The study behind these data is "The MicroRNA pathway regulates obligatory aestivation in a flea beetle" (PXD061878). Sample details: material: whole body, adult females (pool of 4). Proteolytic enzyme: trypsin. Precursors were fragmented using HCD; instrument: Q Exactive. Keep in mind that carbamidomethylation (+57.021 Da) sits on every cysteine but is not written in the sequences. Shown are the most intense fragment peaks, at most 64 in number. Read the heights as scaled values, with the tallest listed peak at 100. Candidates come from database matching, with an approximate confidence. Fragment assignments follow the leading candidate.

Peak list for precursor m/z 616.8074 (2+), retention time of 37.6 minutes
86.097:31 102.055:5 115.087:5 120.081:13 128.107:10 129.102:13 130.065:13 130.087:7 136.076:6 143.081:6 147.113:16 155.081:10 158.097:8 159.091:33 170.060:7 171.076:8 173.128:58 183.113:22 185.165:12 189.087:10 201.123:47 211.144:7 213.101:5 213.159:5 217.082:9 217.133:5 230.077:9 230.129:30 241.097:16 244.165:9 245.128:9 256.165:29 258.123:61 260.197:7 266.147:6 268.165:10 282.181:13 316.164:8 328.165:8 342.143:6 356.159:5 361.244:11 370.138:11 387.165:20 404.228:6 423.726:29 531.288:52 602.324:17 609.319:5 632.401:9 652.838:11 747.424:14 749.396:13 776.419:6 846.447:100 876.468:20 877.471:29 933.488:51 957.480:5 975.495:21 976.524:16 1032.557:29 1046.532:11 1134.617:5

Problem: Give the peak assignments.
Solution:
531.288 → y5
266.147 → y5++
602.324 → y6
749.396 → y7
846.447 → y8
423.726 → y8++
975.495 → y9
1046.532 → y10
258.123 → b2
387.165 → b3
957.480 → y9-H2O
230.129 → a2
316.164 → int PFA
102.055 → immonium E
120.081 → immonium F
159.091 → immonium W

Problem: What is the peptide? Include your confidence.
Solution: WAEPFAPSATR (confident)

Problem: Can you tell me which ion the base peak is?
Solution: For m/z 846.447, the assignment is y8: the last 8 residues (PFAPSATR), charge 1+.